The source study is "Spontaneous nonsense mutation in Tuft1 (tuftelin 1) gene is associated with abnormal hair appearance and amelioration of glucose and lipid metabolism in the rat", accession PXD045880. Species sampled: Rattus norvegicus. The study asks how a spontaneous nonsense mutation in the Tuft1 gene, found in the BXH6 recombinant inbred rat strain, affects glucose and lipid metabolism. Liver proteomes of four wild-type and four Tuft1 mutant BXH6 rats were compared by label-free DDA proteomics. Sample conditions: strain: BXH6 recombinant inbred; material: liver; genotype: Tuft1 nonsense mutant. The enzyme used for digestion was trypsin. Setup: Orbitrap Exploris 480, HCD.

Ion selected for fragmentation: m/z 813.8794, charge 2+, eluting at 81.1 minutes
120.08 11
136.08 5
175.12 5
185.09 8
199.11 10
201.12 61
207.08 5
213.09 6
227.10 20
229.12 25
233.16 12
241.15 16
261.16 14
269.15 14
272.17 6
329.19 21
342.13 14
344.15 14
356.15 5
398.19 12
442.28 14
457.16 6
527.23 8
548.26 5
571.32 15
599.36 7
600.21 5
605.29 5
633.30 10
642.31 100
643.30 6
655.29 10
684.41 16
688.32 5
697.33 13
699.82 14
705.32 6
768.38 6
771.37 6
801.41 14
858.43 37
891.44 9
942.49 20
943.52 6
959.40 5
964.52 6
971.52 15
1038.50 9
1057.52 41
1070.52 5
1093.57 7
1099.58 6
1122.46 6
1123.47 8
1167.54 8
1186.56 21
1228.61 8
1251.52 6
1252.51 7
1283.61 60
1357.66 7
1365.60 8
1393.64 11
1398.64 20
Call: DIDPEDEELELGPR
Estimated confidence: 99%
Modifications: none
Bond coverage: 11 of 13
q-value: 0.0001
Source protein: Vitamin K-dependent protein C (Proc, P31394)
Organism: Rattus norvegicus
Measured neutral mass: 1625.744 Da
Annotation:
- y1+ +R, 175.12
- y2+ +P, 272.17
- y3+ +G, 329.19
- y4+ +L, 442.28
- y5+ +E, 571.32
- y6+ +L, 684.41
- y8+ +EE, 942.49
- y9+ +D, 1057.52
- y10+ +E, 1186.56
- y11+ +P, 1283.61
- y11++, 642.31
- y12+ +D, 1398.64
- y12++, 699.82
- b2+ +DI, 229.12
- b3+ +D, 344.15
- y11-H2O++, 633.30
- a2+, 201.12
- internal DP-CO, 185.09
- internal PE-CO, 199.11
- internal DP, 213.09
- internal PE, 227.10
- internal DPE, 342.13
- internal DPED, 457.16
- internal PEDEE, 600.21
Likely interfering peptide: M[Oxidation]SPEEFTEIMNQR [z=2] - y4+ 548.26, y7+ 891.44, y8+ 1038.50, y9+ 1167.54, y11+ 1393.64